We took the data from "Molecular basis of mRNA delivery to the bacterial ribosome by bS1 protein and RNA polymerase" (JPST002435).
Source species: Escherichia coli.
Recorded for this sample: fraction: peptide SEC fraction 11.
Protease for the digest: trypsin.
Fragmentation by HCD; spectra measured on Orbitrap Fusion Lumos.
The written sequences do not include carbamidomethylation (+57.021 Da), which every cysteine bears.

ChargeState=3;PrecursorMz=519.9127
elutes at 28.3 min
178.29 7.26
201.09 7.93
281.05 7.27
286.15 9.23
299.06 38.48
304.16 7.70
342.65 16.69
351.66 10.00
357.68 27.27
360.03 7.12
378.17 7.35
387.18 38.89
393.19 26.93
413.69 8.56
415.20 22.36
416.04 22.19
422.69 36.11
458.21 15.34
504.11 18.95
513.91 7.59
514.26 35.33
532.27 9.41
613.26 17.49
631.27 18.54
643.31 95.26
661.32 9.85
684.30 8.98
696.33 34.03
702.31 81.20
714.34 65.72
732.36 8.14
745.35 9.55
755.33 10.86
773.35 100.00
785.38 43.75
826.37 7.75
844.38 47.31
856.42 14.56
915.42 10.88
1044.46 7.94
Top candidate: REEESAAAAEVE[-18.0106]ER
Assignment confidence: 0.75
Runners-up: REEESAAAAEVEE[-18.0106]R, 0.15
From protein: DNA-binding protein H-NS (hns, P0ACG0)
Organism: Escherichia coli
Precursor neutral mass: 1556.716 Da
Fragment assignments (first sequence):
internal-AE: 201.09
b2: 286.15
y2: 304.16
b6-H2O^2+: 342.65
b6^2+: 351.66
y6^2+: 357.68
b7-H2O^2+: 378.17
b7^2+: 387.18
y7^2+: 393.19
b8-H2O^2+: 413.69
b3: 415.20
b8^2+: 422.69
b9^2+: 458.21
prec-H2O^3+: 513.91
y4: 514.26
b5-H2O: 613.26
b5: 631.27
y5: 643.31
b6-H2O: 684.30
y6-H2O: 696.33
b6: 702.31
y6: 714.34
a7: 745.35
b7-H2O: 755.33
b7: 773.35
y7: 785.38
b8-H2O: 826.37
b8: 844.38
y8: 856.42
b9: 915.42
b10: 1044.46